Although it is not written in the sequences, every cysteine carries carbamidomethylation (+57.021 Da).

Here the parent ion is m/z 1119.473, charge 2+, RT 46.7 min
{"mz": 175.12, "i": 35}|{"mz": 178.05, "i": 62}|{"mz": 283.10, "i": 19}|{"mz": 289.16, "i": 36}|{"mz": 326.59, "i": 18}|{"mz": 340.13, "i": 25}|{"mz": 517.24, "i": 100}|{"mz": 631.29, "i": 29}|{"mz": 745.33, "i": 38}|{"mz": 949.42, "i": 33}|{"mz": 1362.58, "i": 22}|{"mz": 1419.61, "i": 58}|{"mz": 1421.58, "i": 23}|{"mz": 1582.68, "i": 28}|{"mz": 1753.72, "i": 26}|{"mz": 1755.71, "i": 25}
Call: AGGGNQGNYGGNNQGFNNGGNNR (confidence 90%)
PTMs: none; Elemental formula: C87H128N36O35; Theoretical neutral mass: 2236.9343 Da; Matched intensity: 74%; Bond coverage: 10 of 22; Observed mass: 2236.931 Da
What each peak is: y1 175.12, y2 289.16, b5-NH3 340.13, y5 517.24, y6 631.29, y7 745.33, y9 949.42, y13 1362.58, y14 1419.61, y15 1582.68, y17 1753.72

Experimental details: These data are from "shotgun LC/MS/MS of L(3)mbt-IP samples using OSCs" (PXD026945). Sample organism: Drosophila melanogaster. The sample: strain: ovarian somatic cells (OSC); material: nuclear extract; medium: Shields and Sang M3 insect medium with fly extract and FBS; extract: anti-L(3)mbt immunoprecipitate. Proteolysis was carried out with trypsin. Spectra were recorded on Q Exactive Plus using HCD fragmentation.